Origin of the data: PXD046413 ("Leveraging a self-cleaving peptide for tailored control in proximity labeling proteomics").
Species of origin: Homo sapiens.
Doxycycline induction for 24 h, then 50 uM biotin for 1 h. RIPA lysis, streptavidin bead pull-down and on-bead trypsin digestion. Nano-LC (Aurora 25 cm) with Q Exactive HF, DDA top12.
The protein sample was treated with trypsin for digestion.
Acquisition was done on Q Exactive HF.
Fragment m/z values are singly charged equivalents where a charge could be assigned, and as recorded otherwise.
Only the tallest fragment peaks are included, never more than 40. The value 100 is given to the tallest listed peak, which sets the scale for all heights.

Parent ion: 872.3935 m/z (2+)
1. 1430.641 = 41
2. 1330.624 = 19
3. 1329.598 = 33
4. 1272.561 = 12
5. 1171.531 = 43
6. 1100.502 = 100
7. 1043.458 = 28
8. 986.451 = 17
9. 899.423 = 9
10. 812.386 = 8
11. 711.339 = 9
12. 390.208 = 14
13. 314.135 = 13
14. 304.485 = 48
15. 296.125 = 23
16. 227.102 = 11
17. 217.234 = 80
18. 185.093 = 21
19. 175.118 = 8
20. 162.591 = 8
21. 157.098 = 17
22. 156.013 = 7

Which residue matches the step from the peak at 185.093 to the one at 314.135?
The distance between the peaks is 129.042, which fits the residue mass of glutamate (E), 129.043.

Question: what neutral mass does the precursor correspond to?
M = (m/z − 1.00728) × 2 = 1742.772 Da.

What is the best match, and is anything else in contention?
SPETGTAGGSSTASYSAGR
Est. probability: 99%

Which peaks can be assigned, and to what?
  1100.502 y12
  1171.531 y13
  1430.641 y16
  1329.598 y15
  1043.458 y11
  296.125 b3-H2O
  185.093 b2
  157.098 a2
  986.451 y10
  390.208 y4
  314.135 b3
  1272.561 y14
  227.102 PE internal
  899.423 y9
  711.339 y7
  812.386 y8
  175.118 y1

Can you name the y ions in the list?
y1, y4, y7, y8, y9, y10, y11, y12, y13, y14, y15 and y16.

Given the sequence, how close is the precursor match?
m/z calculated: 872.3926. Resulting error: +1.0 ppm.

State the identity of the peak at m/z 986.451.
The ion observed at m/z 986.451 is y10. It represents the last 10 residues (SSTASYSAGR), charge 1+.

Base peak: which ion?
The signal at m/z 1100.502 is annotated y12: the last 12 residues (GGSSTASYSAGR), charge 1+.